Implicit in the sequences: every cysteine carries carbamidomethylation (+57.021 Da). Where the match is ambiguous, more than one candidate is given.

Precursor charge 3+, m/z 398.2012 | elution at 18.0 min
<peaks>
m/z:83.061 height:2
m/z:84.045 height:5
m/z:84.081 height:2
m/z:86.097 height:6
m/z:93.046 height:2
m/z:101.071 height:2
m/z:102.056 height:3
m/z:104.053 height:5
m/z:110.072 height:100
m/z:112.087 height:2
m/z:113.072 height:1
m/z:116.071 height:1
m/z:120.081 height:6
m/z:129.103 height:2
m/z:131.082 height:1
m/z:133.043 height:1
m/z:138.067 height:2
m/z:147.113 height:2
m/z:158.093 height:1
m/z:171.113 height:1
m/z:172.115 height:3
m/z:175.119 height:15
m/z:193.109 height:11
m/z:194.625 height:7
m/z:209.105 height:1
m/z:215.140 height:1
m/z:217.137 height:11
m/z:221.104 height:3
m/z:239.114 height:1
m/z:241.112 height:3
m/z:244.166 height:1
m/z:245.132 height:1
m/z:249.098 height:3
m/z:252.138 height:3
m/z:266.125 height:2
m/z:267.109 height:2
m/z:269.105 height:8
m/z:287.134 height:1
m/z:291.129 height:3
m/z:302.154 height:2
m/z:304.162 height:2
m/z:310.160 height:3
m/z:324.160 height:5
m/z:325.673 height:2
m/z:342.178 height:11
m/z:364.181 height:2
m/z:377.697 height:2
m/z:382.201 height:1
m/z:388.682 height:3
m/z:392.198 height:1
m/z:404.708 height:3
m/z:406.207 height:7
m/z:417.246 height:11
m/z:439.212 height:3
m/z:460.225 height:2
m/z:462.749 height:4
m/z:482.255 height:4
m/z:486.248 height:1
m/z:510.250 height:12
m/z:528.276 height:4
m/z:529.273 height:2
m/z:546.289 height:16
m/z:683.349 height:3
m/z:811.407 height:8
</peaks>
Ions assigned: 175.119: y1 +R, 304.162: y2 +E, 417.246: y3 +L, 546.289: y4 +E, 683.349: y5 +H, 342.178: y5++, 377.697: y6++ +A, 811.407: y7 +G, 406.207: y7++, 462.749: y8++ +I, 269.105: b2 +HM, 439.212: b4 +IG, 510.250: b5 +A, 324.160: b6++ +H, 388.682: b7++ +E, 158.093: y1-NH3, 287.134: y2-NH3, 528.276: y4-H2O, 364.181: b3-H2O, 241.112: a2, 482.255: a5, 392.198: precursor-H2O+++, 171.113: int. IG, 209.105: int. AH, 217.137: int. MI-CO, 239.114: int. HE-CO, 245.132: int. MI, 249.098: int. HE-H2O, 266.125: int. GAH, 267.109: int. HE, 302.154: int. MIG, 84.045: E-H2O immonium, 86.097: L/I immonium, 102.056: E immonium, 104.053: M immonium, 110.072: H immonium, 112.087: R-NH3 immonium
Candidates:
  HMIGAHELER | high
Elemental formula: C50H81N17O15S; Theoretical neutral mass: 1191.5819 Da; Precursor mass error: -0.1 ppm; Intensity explained: 80%; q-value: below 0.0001; Taxon: Paracoccus denitrificans; Neutral mass: 1191.582 Da; Order not shown by the fragments: H1-M2

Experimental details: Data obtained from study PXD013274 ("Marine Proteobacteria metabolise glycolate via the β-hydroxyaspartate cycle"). Source organism: Paracoccus denitrificans PD1222. Experimental condition: strain: PD1222; material: cells; time: mid-exponential phase; extract: SDS lysate, tryptic peptides (SP3). Protease for the digest: trypsin. Instrument of acquisition: Q Exactive.